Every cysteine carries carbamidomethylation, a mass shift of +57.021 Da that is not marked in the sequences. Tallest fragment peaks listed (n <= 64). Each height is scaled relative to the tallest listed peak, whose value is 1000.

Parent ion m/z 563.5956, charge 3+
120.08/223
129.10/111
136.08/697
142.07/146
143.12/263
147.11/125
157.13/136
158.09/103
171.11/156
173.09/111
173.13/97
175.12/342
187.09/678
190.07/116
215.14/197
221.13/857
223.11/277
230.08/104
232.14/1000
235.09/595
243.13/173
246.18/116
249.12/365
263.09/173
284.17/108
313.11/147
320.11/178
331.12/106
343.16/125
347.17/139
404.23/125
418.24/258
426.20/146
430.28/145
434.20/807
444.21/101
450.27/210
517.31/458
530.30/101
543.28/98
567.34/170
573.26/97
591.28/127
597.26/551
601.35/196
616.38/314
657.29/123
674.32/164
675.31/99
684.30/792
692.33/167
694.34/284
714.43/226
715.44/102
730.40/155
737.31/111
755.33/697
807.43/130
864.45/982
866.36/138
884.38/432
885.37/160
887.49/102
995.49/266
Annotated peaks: y1 = 175.12, y2 = 232.14, y3 = 347.17, y4 = 434.20, y5 = 597.26, y6 = 684.30, y7 = 755.33, y8 = 884.38, b2 = 249.12, b5 = 591.28, b6 = 692.33, y1-NH3 = 158.09, y8-H2O = 866.36, b6-H2O = 674.32, a2 = 221.13, int TL = 215.14, int ND = 230.08, int LE = 243.13, int NDT-H2O = 313.11, int NDT = 331.12, int IND = 343.16, int INDT = 444.21, F immonium = 120.08, Y immonium = 136.08
Interpretation: TFINDTLEASYSDGR, probability 99%
Theoretical neutral mass: 1687.7689 Da
Share of listed intensity explained: 50%
Backbone bonds with an ion: 11 of 14
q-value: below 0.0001
From protein: Glutamate binding protein of ABC transporter system (FRAAL5714, Q0RDX0)
Protein positions: 289-303
Organism: Frankia alni

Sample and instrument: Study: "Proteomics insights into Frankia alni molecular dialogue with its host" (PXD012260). Taxonomy: Frankia alni ACN14a. Conditions of this sample: strain: ACN14a. The proteins were cleaved with trypsin. Spectra from Q Exactive.